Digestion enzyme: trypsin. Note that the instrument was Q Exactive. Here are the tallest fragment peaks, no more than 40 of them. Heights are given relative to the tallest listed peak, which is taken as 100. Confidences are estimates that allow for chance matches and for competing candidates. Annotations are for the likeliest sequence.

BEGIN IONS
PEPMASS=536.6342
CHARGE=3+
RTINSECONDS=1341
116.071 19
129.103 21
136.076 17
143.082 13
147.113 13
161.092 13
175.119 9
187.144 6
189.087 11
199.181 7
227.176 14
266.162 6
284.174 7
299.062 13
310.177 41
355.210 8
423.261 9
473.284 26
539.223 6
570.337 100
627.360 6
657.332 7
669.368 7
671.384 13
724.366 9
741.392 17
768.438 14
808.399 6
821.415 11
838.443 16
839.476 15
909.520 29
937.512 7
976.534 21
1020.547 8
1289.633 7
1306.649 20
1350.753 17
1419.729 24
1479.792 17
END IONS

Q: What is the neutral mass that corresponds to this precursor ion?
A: In daltons, 1606.881, from (m/z − 1.00728) × 3.

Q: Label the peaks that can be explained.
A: {"y1": 175.12, "y5": 473.28, "y6": 570.34, "y7": 671.38, "b6-NH3": 724.37, "b6": 741.39, "b7-NH3": 821.42, "b7": 838.44, "a8": 909.52, "b8": 937.51, "b9-H2O": 1020.55, "y13": 1350.75, "y14": 1479.79}

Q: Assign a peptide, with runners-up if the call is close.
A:
#1 KETRPEPVTPGAAVR [99%]
Probable second peptide in the scan: STLNSEHAVQSVAHK [z=3] - y1 147.11, b2 189.09, y2 284.17, y3 355.21, y6 669.37, y7 768.44, y8 839.48, y9 976.53, y12 1306.65, y13 1419.73